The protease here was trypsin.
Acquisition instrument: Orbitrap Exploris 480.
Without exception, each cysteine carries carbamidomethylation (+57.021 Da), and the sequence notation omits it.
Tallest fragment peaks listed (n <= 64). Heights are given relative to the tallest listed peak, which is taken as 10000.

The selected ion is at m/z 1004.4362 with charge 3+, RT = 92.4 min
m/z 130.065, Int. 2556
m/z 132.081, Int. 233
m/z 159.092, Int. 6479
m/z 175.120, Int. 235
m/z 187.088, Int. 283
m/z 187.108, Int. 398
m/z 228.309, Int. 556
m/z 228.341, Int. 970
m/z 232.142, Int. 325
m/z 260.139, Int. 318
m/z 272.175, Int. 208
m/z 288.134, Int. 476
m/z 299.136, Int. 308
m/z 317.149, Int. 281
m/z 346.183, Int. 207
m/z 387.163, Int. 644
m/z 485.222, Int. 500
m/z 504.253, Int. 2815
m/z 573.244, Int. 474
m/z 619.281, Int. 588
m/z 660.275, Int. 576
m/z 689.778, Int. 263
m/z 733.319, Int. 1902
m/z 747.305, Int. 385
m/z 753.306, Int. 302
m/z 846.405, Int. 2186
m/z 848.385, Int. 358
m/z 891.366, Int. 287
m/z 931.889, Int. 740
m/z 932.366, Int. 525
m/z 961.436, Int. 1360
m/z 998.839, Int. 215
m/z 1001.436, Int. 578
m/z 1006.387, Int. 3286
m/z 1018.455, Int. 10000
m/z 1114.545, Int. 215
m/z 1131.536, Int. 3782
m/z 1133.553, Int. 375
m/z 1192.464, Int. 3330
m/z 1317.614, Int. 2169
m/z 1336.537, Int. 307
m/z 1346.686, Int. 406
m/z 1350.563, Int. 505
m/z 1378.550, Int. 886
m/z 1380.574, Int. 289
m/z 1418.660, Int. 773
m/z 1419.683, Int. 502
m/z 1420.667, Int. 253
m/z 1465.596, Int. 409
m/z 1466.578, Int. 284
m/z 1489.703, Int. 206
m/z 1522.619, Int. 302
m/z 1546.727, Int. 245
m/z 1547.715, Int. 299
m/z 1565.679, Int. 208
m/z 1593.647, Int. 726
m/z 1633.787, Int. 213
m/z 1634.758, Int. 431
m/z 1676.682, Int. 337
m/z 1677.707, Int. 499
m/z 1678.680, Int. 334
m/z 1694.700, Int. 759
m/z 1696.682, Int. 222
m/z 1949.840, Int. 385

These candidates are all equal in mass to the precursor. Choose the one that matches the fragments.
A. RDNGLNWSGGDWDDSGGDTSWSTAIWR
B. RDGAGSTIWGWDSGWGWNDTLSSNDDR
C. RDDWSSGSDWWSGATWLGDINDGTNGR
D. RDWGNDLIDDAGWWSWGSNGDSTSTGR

(C)

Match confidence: 0.99
Annotation: imm(W) 159.092 | y1 175.120 | y2 232.142 | internal-TW-CO 260.139 | internal-TW 288.134 | internal-SGAT 317.149 | y3 346.183 | b3 387.163 | y5 504.253 | b4 573.244 | y6 619.281 | b5 660.275 | b11 2+ 689.778 | y7 733.319 | b6 747.305 | y8 846.405 | b8 891.366 | b16-H2O 2+ 931.889 | b16-NH3 2+ 932.366 | y9 961.436 | y10-NH3 1001.436 | b9 1006.387 | y10 1018.455 | y11 1131.536 | b10 1192.464 | y12 1317.614 | b11 1378.550 | y13 1418.660 | b12 1465.596 | y14 1489.703 | b13 1522.619 | y15 1546.727 | b14 1593.647 | y16 1633.787 | b15-H2O 1676.682 | b15 1694.700